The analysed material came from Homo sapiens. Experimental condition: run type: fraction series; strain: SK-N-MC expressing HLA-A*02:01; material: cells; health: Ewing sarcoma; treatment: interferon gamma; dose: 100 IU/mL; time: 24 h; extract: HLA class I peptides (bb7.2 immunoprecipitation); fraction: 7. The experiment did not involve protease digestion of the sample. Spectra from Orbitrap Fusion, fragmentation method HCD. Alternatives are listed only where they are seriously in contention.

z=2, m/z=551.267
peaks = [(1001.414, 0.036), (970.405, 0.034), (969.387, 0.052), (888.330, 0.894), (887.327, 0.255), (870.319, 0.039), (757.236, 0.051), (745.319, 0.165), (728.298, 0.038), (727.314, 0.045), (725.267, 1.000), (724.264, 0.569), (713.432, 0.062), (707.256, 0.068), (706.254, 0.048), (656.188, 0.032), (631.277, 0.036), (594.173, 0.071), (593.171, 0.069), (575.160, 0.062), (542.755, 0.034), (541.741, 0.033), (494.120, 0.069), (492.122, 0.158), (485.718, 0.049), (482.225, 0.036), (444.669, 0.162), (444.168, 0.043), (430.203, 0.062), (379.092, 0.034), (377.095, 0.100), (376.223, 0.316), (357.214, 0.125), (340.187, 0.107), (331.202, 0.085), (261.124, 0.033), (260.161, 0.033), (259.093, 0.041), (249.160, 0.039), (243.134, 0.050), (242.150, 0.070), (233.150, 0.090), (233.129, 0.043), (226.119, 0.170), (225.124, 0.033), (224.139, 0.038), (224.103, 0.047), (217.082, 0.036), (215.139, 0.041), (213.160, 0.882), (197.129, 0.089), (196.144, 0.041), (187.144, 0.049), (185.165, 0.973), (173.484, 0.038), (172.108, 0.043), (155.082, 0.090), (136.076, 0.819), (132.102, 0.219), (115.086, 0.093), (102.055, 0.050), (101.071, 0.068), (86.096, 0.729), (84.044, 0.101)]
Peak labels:
| m/z | ion |
|---|---|
| 132.102 | y1 +L |
| 260.161 | y2 +Q |
| 357.214 | y3 +P |
| 242.150 | b2 +QL |
| 631.277 | b5 +EEM |
| 745.319 | b6 +N |
| 243.134 | y2-NH3 |
| 340.187 | y3-NH3 |
| 224.139 | b2-H2O |
| 225.124 | b2-NH3 |
| 482.225 | b4-H2O |
| 727.314 | b6-H2O |
| 728.298 | b6-NH3 |
| 101.071 | a1 |
| 542.755 | p-NH3^2 |
| 84.044 | Imm-E-H2O |
| 86.096 | Imm-L/I |
| 102.055 | Imm-E |
ID: QLEEMNPQL (confidence 0.99)
Modifications: none
Elemental formula: C46H76N12O17S
Matched intensity: 20%
Cleavages seen: 5 of 8
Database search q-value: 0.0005
Protein's organism: Homo sapiens
Precursor neutral mass: 1100.519 Da
Stretches of unproven order: Q1-L2, E3-M5